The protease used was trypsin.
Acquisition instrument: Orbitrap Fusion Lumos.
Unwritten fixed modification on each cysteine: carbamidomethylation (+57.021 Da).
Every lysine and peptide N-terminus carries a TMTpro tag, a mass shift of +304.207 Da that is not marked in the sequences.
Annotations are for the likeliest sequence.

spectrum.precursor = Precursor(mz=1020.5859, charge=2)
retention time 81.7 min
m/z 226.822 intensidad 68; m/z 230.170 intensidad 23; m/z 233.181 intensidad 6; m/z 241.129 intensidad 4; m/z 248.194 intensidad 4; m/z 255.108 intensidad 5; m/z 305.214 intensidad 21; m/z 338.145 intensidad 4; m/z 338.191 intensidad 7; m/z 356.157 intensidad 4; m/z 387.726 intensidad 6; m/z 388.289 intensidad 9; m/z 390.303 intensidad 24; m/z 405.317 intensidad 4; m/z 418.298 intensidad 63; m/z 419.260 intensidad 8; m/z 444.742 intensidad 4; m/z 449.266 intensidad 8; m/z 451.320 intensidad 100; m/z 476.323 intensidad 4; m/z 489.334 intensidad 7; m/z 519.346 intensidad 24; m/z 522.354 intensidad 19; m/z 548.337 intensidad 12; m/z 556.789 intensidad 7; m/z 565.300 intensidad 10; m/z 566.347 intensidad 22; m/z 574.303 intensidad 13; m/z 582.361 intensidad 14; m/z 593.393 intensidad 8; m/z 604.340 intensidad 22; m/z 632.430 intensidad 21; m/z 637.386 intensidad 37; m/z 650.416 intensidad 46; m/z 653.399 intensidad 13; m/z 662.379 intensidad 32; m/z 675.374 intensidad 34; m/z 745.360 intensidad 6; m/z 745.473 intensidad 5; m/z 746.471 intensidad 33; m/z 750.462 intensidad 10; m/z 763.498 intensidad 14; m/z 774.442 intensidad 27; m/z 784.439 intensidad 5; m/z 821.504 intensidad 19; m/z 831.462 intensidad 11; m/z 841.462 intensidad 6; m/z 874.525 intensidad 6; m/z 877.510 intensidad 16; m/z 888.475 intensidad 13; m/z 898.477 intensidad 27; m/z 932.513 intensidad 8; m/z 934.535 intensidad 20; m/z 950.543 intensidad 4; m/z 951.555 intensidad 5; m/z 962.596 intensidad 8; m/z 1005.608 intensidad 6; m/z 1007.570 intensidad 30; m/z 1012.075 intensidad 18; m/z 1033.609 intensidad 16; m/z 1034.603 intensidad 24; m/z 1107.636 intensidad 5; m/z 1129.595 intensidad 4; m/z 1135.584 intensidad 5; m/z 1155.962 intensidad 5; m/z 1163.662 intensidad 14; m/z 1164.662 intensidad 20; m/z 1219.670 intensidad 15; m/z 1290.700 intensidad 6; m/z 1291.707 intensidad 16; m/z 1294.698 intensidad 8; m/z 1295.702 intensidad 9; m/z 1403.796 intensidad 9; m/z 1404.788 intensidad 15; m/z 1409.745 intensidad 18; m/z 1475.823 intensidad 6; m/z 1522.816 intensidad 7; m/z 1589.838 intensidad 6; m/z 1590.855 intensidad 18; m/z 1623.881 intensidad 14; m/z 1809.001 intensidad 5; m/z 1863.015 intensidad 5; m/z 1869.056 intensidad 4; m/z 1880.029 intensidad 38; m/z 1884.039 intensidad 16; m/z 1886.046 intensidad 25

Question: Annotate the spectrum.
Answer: 451.320 (y1 +K), 566.347 (y2 +D), 637.386 (y3 +A), 750.462 (y4 +I), 821.504 (y5 +A), 950.543 (y6 +E), 1007.570 (y7 +G), 1163.662 (y9 +GV), 1294.698 (y10 +M), 418.298 (b1 +I), 519.346 (b2 +T), 632.430 (b3 +L), 746.471 (b4 +N), 877.510 (b5 +M), 934.535 (b6 +G), 1033.609 (b7 +V), 1219.670 (b9 +GE), 1290.700 (b10 +A), 1403.796 (b11 +I), 1589.838 (b13 +AD), 548.337 (y2-18), 390.303 (a1), 1005.608 (a7), 1012.075 (prec-17^2+), 305.214 (tag ion), 1164.662 (y9 isotope), 1295.702 (y10 isotope), 1404.788 (b11 isotope)

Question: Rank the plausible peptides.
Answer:
- ITLNMGVGEAIADK, probability 99%

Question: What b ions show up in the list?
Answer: b1, b2, b3, b4, b5, b6, b7, b9, b10, b11 and b13.